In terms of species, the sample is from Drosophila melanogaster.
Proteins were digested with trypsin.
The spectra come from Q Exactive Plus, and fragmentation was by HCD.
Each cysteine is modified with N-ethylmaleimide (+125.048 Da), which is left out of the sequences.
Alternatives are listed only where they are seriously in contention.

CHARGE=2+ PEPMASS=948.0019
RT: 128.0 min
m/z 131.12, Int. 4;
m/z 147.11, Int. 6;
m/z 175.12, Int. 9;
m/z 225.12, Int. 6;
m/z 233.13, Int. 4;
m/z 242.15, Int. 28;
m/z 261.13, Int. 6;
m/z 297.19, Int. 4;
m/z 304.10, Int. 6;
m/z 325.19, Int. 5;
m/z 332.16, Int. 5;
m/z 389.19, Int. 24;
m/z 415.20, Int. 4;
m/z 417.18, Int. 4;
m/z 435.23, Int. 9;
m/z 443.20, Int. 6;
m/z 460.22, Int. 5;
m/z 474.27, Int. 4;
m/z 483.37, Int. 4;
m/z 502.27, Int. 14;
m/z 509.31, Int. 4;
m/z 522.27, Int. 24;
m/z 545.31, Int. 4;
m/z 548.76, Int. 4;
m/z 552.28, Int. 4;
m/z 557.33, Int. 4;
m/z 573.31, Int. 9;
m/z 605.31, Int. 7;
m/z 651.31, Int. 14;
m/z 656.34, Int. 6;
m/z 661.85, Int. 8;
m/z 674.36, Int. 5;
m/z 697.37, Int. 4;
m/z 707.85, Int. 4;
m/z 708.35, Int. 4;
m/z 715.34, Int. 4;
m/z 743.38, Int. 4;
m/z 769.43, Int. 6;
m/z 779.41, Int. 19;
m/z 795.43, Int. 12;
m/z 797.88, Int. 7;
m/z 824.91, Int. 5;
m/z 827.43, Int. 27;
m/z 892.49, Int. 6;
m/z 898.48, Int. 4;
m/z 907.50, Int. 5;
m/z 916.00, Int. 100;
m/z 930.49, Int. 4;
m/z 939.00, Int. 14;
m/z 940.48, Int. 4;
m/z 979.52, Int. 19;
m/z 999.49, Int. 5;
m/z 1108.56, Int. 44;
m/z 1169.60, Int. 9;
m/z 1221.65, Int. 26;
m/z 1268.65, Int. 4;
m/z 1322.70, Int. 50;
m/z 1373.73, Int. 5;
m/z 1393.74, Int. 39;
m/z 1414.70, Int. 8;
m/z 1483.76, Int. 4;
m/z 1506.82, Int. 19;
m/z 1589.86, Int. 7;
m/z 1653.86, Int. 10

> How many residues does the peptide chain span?
16 residues in total.

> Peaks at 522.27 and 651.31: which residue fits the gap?
The distance between the peaks is 129.04, which fits the residue mass of glutamate (E), 129.04.

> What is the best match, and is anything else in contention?
LQM(+15.99)LATIESIKESPYR
ID confidence: 0.99

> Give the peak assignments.
| m/z | ion |
|---|---|
| 175.12 | y1 |
| 225.12 | b2-NH3 |
| 233.13 | M(+15.99)L-CO internal |
| 242.15 | b2 |
| 261.13 | M(+15.99)L internal |
| 325.19 | b3-CH4SO |
| 332.16 | M(+15.99)LA internal |
| 389.19 | b3 |
| 435.23 | y3 |
| 460.22 | QM(+15.99)LA internal |
| 474.27 | a4 |
| 502.27 | b4 |
| 509.31 | b5-CH4SO |
| 522.27 | y4 |
| 545.31 | a5 |
| 573.31 | b5 |
| 651.31 | y5 |
| 656.34 | b6-H2O |
| 661.85 | y11^2+ |
| 674.36 | b6 |
| 697.37 | y12^2+ |
| 769.43 | b7-H2O |
| 779.41 | y6 |
| 795.43 | y14-CH4SO^2+ |
| 827.43 | y14^2+ |
| 892.49 | y7 |
| 898.48 | b8-H2O |
| 916.00 | p-CH4SO^2+ |
| 939.00 | p-H2O^2+ |
| 979.52 | y8 |
| 1108.56 | y9 |
| 1221.65 | y10 |
| 1322.70 | y11 |
| 1373.73 | b12 |
| 1393.74 | y12 |
| 1506.82 | y13 |
| 1589.86 | y14-CH4SO |
| 1653.86 | y14 |

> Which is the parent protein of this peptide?
HMG-coA reductase degradation 3, isoform A (Hrd3, Q9V415), residues 673 to 688.

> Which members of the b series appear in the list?
b2, b3, b4, b5, b6 and b12.